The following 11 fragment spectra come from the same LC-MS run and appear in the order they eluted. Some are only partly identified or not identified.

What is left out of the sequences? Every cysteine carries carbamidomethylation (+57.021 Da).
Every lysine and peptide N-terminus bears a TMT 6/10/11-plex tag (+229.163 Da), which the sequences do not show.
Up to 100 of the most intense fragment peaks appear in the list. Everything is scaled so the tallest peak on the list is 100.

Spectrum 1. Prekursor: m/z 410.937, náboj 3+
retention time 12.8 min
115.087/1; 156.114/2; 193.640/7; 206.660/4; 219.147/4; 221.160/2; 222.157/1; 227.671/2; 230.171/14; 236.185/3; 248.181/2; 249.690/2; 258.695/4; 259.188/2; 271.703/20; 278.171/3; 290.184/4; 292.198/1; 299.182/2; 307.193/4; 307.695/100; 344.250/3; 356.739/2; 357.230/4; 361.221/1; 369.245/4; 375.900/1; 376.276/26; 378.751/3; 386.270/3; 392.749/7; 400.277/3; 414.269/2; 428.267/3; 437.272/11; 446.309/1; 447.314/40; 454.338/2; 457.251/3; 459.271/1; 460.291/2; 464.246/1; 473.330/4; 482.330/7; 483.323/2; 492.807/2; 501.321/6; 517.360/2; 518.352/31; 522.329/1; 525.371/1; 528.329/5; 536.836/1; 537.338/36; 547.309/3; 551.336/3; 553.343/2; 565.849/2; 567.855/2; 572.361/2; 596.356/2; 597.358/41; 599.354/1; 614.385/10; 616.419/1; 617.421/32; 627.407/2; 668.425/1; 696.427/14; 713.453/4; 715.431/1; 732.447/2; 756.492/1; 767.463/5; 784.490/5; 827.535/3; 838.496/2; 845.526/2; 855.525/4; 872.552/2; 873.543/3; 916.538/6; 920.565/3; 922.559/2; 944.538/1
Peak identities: 376.276 y(1), 447.314 y(2), 518.352 y(3), 617.421 y(4), 732.447 y(5), 845.526 y(6), 386.270 b(1), 193.640 b(1)²⁺, 614.385 b(3), 307.695 b(3)²⁺, 713.453 b(4), 357.230 b(4)²⁺, 784.490 b(5), 392.749 b(5)²⁺, 855.525 b(6), 428.267 b(6)²⁺, 501.321 y(3)-NH3, 482.330 b(2)-NH3, 597.358 b(3)-NH3, 299.182 b(3)-NH3²⁺, 696.427 b(4)-NH3, 767.463 b(5)-NH3, 838.496 b(6)-NH3, 756.492 a(5), 827.535 a(6), 230.171 intact tag
Ranked matches:
#1 RIDVAAK	99%
Modifications: only the fixed ones
Protein's organism: Chlamydomonas reinhardtii

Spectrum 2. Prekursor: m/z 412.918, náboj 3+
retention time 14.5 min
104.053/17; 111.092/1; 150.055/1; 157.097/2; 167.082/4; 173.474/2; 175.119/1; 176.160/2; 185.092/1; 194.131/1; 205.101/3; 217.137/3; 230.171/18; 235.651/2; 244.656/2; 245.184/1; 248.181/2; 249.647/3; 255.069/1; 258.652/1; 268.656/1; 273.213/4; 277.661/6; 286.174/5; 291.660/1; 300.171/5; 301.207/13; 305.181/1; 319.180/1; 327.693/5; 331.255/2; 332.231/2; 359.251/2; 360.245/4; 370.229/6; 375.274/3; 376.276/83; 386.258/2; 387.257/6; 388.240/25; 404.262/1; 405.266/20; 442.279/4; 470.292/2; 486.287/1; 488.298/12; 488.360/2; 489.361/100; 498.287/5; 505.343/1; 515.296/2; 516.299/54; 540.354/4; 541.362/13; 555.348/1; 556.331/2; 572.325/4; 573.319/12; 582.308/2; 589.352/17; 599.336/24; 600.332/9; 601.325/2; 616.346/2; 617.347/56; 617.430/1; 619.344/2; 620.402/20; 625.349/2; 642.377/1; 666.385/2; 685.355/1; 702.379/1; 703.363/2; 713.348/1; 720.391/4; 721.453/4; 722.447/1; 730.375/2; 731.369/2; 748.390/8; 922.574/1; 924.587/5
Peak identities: 376.276 y(1), 489.361 y(2), 245.184 y(2)²⁺, 620.402 y(3), 721.453 y(4), 301.207 b(1), 388.240 b(2), 516.299 b(3), 617.347 b(4), 748.390 b(5), 359.251 y(1)-NH3, 370.229 b(2)-H2O, 498.287 b(3)-H2O, 599.336 b(4)-H2O, 730.375 b(5)-H2O, 273.213 a(1), 360.245 a(2), 589.352 a(4), 720.391 a(5), 104.053 Imm-M, 230.171 intact tag
Ranked matches:
#1 ASQTMLK	99%
Modifications: only the fixed ones
Protein's organism: Chlamydomonas reinhardtii

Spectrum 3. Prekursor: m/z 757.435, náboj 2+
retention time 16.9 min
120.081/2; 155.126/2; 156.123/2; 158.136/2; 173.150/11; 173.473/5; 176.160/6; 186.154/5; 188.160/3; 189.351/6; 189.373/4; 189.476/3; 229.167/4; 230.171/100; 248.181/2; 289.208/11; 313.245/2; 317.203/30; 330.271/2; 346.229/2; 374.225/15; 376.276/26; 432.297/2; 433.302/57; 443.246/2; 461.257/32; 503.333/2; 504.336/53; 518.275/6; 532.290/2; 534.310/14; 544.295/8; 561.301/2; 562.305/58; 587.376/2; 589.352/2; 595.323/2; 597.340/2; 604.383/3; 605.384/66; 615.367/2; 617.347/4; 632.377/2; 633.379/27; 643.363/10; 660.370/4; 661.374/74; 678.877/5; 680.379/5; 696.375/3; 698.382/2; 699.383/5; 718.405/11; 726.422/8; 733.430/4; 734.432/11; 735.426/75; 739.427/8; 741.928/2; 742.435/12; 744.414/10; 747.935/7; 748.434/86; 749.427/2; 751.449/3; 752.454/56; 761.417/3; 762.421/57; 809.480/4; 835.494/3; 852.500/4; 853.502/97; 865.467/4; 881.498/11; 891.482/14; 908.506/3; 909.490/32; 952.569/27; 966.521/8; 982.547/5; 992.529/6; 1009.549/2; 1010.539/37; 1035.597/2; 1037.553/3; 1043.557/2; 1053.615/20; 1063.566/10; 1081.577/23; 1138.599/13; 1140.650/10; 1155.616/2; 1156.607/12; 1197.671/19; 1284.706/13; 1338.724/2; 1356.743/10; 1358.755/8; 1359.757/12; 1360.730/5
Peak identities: 376.276 y(1), 433.302 y(2), 504.336 y(3), 605.384 y(4), 752.454 y(5), 853.502 y(6), 952.569 y(7), 1053.615 y(8), 1140.650 y(9), 1197.671 y(10), 317.203 b(1), 374.225 b(2), 461.257 b(3), 562.305 b(4), 661.374 b(5), 762.421 b(6), 909.490 b(7), 1010.539 b(8), 1081.577 b(9), 1138.599 b(10), 587.376 y(4)-H2O, 735.426 y(5)-NH3, 835.494 y(6)-H2O, 1035.597 y(8)-H2O, 443.246 b(3)-H2O, 544.295 b(4)-H2O, 643.363 b(5)-H2O, 744.414 b(6)-H2O, 891.482 b(7)-H2O, 992.529 b(8)-H2O, 1063.566 b(9)-H2O, 289.208 a(1), 346.229 a(2), 534.310 a(4), 633.379 a(5), 881.498 a(7), 982.547 a(8), 748.434 precursor-H2O²⁺, 120.081 Imm-F, 230.171 intact tag
Ranked matches:
#1 SGSTVTFTAGK	99%
Modifications: only the fixed ones
Protein's organism: Chlamydomonas reinhardtii

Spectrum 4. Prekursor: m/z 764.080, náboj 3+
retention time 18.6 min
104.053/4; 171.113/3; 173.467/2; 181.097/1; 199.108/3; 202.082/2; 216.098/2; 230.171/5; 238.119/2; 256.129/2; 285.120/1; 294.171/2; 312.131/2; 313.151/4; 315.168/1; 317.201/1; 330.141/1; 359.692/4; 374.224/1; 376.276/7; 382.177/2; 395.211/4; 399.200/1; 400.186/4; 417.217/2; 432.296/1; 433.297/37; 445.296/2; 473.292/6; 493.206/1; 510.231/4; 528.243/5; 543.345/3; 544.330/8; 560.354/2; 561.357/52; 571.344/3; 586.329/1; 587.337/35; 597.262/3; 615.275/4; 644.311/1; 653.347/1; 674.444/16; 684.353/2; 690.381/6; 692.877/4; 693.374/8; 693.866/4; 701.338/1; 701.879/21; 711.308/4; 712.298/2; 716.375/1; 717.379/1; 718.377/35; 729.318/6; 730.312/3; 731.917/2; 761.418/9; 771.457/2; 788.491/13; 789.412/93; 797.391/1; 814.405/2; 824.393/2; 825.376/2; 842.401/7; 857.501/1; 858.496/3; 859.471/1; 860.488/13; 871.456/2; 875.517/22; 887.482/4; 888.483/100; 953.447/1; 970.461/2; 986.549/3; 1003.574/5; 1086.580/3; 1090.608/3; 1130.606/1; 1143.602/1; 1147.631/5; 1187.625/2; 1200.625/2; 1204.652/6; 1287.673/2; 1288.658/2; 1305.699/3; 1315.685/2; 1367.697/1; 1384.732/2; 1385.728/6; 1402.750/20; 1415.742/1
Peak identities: 376.276 y(1), 433.297 y(2), 561.357 y(3), 674.444 y(4), 788.491 y(5), 875.517 y(6), 1003.574 y(7), 1090.608 y(8), 1147.631 y(9), 1204.652 y(10), 1305.699 y(11), 653.347 y(11)²⁺, 1402.750 y(12), 701.879 y(12)²⁺, 317.201 b(1), 374.224 b(2), 473.292 b(3), 587.337 b(4), 718.377 b(5), 789.412 b(6), 888.483 b(7), 1086.580 b(9), 1143.602 b(10), 1200.625 b(11), 543.345 y(3)-H2O, 544.330 y(3)-NH3, 771.457 y(5)-NH3, 857.501 y(6)-H2O, 858.496 y(6)-NH3, 986.549 y(7)-NH3, 1130.606 y(9)-NH3, 1187.625 y(10)-NH3, 1384.732 y(12)-H2O, 1385.728 y(12)-NH3, 692.877 y(12)-H2O²⁺, 871.456 b(7)-NH3, 445.296 a(3), 690.381 a(5), 761.418 a(6), 860.488 a(7), 171.113 AV internal, 181.097 PT-H2O internal, 199.108 PT internal, 202.082 SN internal, 216.098 SQ internal, 238.119 PTG-H2O internal, 256.129 PTG internal, 312.131 QSN-H2O internal, 313.151 PTGG internal, 315.168 SNI internal, 330.141 QSN internal, 400.186 PTGGS internal, 528.243 PTGGSQ internal, 104.053 Imm-M, 230.171 intact tag
Ranked matches:
#1 SGVNMAVPTGGSQSNIQGK	99%
Modifications: only the fixed ones
Protein's organism: Chlamydomonas reinhardtii

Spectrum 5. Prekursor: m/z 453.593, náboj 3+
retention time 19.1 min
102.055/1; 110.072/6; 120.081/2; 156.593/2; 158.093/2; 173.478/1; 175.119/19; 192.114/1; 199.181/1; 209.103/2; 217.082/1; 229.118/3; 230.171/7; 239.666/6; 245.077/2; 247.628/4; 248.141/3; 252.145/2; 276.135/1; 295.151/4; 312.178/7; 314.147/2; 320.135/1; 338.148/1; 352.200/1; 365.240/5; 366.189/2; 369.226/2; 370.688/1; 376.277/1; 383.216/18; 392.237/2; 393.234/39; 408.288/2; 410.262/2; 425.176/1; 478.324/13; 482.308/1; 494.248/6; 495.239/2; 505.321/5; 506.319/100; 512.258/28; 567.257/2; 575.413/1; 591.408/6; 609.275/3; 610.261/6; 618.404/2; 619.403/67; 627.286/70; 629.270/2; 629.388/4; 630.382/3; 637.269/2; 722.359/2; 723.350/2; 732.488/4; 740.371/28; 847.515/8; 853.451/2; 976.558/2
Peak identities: 175.119 y(1), 312.178 y(2), 156.593 y(2)²⁺, 383.216 y(3), 192.114 y(3)²⁺, 512.258 y(4), 627.286 y(5), 314.147 y(5)²⁺, 740.371 y(6), 370.688 y(6)²⁺, 853.451 y(7), 393.234 b(1), 506.319 b(2), 619.403 b(3), 732.488 b(4), 847.515 b(5), 976.558 b(6), 158.093 y(1)-NH3, 295.151 y(2)-NH3, 366.189 y(3)-NH3, 494.248 y(4)-H2O, 247.628 y(4)-H2O²⁺, 609.275 y(5)-H2O, 610.261 y(5)-NH3, 722.359 y(6)-H2O, 723.350 y(6)-NH3, 365.240 a(1), 478.324 a(2), 591.408 a(3), 209.103 AH internal, 217.082 DE-CO internal, 229.118 ID internal, 245.077 DE internal, 320.135 EAH-H2O internal, 338.148 EAH internal, 102.055 Imm-E, 110.072 Imm-H, 230.171 intact tag
Ranked matches:
#1 YIIIDEAHR	99%
Modifications: only the fixed ones
Protein's organism: Chlamydomonas reinhardtii

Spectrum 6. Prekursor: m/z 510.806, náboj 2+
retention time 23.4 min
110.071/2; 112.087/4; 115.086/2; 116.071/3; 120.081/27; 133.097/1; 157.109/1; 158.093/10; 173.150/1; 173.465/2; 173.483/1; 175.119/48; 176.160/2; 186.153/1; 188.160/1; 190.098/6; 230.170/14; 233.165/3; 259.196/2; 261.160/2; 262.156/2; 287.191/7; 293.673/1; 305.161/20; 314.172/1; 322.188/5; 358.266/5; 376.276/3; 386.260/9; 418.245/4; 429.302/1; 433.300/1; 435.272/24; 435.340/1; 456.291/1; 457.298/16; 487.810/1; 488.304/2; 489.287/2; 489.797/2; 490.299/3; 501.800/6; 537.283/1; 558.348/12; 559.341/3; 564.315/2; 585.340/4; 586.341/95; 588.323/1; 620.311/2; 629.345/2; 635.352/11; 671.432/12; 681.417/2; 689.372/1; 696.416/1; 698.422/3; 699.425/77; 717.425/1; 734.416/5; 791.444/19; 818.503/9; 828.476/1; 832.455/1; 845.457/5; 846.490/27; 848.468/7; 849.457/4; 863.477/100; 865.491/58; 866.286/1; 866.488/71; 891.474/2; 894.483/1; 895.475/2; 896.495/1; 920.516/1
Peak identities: 175.119 y(1), 322.188 y(2), 435.272 y(3), 564.315 y(4), 635.352 y(5), 734.416 y(6), 287.191 b(1), 386.260 b(2), 457.298 b(3), 586.341 b(4), 699.425 b(5), 846.490 b(6), 157.109 y(1)-H2O, 158.093 y(1)-NH3, 305.161 y(2)-NH3, 418.245 y(3)-NH3, 681.417 b(5)-H2O, 828.476 b(6)-H2O, 259.196 a(1), 358.266 a(2), 429.302 a(3), 558.348 a(4), 671.432 a(5), 818.503 a(6), 501.800 precursor-H2O²⁺, 233.165 LF-CO internal, 261.160 LF internal, 314.172 AEL internal, 112.087 Imm-R-NH3, 120.081 Imm-F, 230.170 intact tag
Ranked matches:
#1 GVAELFR	99%
Modifications: only the fixed ones

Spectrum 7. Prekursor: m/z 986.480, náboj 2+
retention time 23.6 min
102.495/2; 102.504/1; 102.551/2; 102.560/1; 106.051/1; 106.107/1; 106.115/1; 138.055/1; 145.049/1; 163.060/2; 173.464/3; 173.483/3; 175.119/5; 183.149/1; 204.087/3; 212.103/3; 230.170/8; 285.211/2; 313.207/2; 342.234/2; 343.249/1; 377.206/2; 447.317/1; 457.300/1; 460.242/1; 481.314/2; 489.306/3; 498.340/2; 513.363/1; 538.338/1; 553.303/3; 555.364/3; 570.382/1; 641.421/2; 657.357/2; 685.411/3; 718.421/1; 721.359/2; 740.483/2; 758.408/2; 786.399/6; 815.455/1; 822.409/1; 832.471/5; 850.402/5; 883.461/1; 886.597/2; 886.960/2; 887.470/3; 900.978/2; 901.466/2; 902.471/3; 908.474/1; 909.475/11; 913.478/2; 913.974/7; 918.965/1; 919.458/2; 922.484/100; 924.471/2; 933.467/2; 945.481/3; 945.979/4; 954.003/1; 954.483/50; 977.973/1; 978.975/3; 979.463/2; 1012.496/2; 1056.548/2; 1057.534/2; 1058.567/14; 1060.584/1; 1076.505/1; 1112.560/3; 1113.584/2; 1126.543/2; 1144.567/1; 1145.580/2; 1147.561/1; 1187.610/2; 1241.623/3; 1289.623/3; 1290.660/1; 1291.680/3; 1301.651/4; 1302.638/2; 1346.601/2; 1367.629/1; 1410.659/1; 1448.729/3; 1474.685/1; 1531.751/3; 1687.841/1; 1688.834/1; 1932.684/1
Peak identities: 175.119 y(1), 498.340 y(4), 555.364 y(5), 718.421 y(6), 832.471 y(7), 1058.567 y(9), 1187.610 y(10), 1301.651 y(11), 1448.729 y(12), 377.206 b(1), 481.314 y(4)-NH3, 538.338 y(5)-NH3, 1531.751 y(13)-CH4SO, 460.242 b(2)-CH4SO, 721.359 b(4)-CH4SO, 850.402 b(5)-CH4SO, 954.483 precursor-CH4SO²⁺, 977.973 precursor-NH3²⁺, 230.170 intact tag
Ranked matches:
#1 M(ox)M(ox)FNEPENYGPLIR	90%
Modifications: oxidation on M1 and oxidation on M2

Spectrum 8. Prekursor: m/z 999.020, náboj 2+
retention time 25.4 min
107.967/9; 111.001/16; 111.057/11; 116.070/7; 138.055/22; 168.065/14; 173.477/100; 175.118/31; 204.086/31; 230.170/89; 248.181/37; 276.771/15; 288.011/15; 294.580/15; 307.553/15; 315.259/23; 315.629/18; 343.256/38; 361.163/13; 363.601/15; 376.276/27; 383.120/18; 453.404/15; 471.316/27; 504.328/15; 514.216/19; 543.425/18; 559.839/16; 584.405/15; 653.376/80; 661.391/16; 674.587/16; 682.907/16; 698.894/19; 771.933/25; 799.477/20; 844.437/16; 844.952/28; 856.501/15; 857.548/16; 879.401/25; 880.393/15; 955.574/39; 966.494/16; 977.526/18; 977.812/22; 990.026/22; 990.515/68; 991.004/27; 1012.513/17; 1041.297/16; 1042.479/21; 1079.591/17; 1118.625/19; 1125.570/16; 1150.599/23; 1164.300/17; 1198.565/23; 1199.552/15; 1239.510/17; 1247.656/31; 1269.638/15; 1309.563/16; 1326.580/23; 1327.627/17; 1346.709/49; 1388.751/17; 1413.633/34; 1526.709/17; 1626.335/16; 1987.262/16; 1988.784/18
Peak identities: 175.118 y(1), 879.401 y(7), 1042.479 y(8), 1198.565 y(10), 1413.633 y(12), 1526.709 y(13), 343.256 b(1), 471.316 b(2), 584.405 b(3), 799.477 b(5), 856.501 b(6), 955.574 b(7), 1118.625 b(8), 1309.563 y(11)-NH3, 1388.751 b(11)-NH3, 315.259 a(1), 990.026 precursor-H2O²⁺, 990.515 precursor-NH3²⁺, 230.170 intact tag
Ranked matches:
#1 LQLSQGVYSLSCQER	99%
Modifications: only the fixed ones
Protein's organism: Chlamydomonas reinhardtii

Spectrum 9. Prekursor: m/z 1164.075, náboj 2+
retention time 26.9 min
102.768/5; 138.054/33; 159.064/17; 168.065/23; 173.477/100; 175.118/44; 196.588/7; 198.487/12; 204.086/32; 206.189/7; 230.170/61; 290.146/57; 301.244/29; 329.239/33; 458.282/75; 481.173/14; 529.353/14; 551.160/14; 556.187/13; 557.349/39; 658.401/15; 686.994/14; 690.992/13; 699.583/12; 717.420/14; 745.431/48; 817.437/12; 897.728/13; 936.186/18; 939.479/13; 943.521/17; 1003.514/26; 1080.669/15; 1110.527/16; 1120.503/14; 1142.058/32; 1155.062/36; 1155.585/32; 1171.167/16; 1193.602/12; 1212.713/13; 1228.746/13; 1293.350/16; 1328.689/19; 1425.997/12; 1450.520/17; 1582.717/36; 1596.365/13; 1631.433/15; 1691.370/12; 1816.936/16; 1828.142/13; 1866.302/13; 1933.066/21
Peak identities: 175.118 y(1), 290.146 y(2), 1582.717 y(14), 329.239 b(1), 458.282 b(2), 557.349 b(3), 658.401 b(4), 745.431 b(5), 943.521 b(7), 301.244 a(1), 529.353 a(3), 1155.062 precursor-H2O²⁺, 230.170 intact tag
Ranked matches:
#1 VEVTSPTSGQICSSLFDDR	90%
Modifications: only the fixed ones
Protein's organism: Chlamydomonas reinhardtii

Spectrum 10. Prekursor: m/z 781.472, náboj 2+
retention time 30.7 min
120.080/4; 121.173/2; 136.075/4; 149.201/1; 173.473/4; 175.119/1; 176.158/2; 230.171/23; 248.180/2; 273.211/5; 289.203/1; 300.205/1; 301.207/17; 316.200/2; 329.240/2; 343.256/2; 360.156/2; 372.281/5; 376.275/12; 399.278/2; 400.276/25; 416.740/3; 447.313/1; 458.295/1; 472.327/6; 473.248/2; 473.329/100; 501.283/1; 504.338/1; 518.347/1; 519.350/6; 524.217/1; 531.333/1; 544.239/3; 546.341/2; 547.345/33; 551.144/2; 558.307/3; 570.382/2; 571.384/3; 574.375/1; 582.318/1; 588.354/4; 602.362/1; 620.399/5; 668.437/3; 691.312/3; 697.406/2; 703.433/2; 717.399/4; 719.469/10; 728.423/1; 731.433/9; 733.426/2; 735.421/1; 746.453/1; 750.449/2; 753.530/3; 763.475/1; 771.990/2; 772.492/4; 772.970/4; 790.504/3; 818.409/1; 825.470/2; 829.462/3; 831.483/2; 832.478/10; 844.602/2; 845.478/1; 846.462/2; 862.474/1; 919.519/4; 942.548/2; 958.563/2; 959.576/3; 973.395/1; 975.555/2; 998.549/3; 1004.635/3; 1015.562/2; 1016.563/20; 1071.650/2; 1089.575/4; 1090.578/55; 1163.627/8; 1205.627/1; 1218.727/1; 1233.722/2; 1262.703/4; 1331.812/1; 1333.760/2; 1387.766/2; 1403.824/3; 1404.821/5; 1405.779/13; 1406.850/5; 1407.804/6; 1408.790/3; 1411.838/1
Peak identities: 376.275 y(1), 620.399 y(3), 1004.635 y(7), 1233.722 y(9), 329.240 b(1), 558.307 b(3), 728.423 b(5), 829.462 b(6), 942.548 b(7), 772.970 precursor-NH3²⁺, 120.080 Imm-F, 230.171 intact tag
Ranked matches:
#1 VNDGITLPFK	80%
#2 VNDGITLFPK	10%
Two adjacent residues could be the other way round.
Likely interfering peptide: AVFPSPFDPK/2 at m/z 781.95, with 400.276 b(2), 473.329 y(2), 547.345 b(3), 588.354 y(3), 731.433 b(5), 735.421 y(4), 832.478 y(5), 975.555 b(7), 1016.563 y(7), 1090.578 b(8), 1163.627 y(8), 1262.703 y(9)

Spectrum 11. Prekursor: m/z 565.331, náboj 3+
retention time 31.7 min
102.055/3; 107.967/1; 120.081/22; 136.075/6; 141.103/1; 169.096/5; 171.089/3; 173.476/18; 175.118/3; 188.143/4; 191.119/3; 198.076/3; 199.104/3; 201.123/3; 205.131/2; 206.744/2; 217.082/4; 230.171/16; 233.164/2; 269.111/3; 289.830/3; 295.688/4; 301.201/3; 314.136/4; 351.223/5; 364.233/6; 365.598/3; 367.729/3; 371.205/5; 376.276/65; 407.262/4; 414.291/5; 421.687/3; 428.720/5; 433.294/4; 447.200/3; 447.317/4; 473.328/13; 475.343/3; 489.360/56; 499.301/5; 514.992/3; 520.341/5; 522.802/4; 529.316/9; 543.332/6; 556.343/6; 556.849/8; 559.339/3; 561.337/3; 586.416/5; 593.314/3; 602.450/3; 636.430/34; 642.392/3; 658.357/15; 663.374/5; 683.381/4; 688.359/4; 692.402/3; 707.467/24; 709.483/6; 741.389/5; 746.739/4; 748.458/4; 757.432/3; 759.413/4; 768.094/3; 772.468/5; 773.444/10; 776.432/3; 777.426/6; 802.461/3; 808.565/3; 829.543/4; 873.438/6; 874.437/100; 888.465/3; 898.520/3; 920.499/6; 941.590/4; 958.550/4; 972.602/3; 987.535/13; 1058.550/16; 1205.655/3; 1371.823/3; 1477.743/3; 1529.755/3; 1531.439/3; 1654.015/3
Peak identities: 376.276 y(1), 489.360 y(2), 636.430 y(3), 707.467 y(4), 301.201 b(1), 414.291 b(2), 529.316 b(3), 658.357 b(4), 759.413 b(5), 874.437 b(6), 987.535 b(7), 1058.550 b(8), 741.389 b(5)-H2O, 217.082 TD internal, 102.055 Imm-E, 120.081 Imm-F, 230.171 intact tag
Ranked matches:
#1 ALDETDIAFLK	99%
Modifications: only the fixed ones
Protein's organism: Chlamydomonas reinhardtii

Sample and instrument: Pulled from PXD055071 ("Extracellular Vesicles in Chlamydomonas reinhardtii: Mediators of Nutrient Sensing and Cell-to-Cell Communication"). Sample from Chlamydomonas reinhardtii. Sample conditions: material: extracellular vesicles from culture medium. Digestion enzyme: trypsin. Peptides were fragmented with HCD and the spectra were recorded on Orbitrap Fusion.